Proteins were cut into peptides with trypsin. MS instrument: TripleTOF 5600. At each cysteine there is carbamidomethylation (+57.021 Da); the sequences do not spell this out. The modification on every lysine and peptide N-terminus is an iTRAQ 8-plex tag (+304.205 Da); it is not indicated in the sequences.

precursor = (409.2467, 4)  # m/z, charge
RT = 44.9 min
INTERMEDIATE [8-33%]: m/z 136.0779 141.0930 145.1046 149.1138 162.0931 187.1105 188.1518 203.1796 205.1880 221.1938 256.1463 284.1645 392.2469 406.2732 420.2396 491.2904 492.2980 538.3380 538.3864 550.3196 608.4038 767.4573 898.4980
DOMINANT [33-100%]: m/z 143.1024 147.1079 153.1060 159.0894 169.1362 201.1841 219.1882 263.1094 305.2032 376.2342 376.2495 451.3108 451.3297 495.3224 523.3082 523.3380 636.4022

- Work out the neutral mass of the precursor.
  It comes to 1632.958 Da, via (m/z − 1.00728) × 4.

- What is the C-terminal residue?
  Lysine [K].

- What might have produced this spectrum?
  AFLFDVVSK
Conf.: 99%

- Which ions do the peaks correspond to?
  376.25: b1
495.32: a2
608.40: a3
636.40: b3
898.50: b5

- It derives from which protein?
  Ras-related GTP-binding protein (RRAGD, A0ABI7XNM9), residues 279 to 287 (shared; other genes: 1).

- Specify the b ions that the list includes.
  b1, b3 and b5.